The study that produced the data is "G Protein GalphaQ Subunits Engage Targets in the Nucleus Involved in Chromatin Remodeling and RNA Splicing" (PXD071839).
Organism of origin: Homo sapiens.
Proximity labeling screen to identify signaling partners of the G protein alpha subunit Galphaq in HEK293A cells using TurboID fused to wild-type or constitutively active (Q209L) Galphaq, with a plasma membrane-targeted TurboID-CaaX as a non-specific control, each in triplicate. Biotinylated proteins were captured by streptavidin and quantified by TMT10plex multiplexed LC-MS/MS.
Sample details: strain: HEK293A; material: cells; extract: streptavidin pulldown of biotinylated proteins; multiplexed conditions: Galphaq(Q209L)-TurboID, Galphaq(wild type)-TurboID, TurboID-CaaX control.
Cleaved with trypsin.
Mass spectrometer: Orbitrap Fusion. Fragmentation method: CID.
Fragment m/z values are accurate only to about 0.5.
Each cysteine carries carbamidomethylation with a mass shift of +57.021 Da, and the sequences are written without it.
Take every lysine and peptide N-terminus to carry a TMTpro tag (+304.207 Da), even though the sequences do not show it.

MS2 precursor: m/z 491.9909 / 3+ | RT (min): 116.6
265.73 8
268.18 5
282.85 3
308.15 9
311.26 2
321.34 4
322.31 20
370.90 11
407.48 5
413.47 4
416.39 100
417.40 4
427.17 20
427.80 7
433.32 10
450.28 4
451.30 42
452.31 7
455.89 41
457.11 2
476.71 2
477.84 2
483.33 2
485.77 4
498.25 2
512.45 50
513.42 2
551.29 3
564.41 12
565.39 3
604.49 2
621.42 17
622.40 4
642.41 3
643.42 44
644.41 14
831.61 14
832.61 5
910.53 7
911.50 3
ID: QPLPLGIK
How sure: 70%
Runners-up: QPLPLGLK (prob. 30%)
The sequence fits with Ile and with Leu.
Measured neutral mass: 1472.951 Da
Ions assigned, taking the likeliest candidate: y1 451.30; y2 564.41; y2^2 282.85; y3 621.42; y5 831.61; y5^2 416.39; b1 433.32; b3 643.42; b3^2 322.31; b4^2 370.90; b5^2 427.17; b6 910.53; b6^2 455.89; b7^2 512.45; y3-17 604.49; y1 isotope 452.31; y2 isotope 565.39; y3 isotope 622.40; b3 isotope 644.41; y5 isotope 832.61; b6 isotope 911.50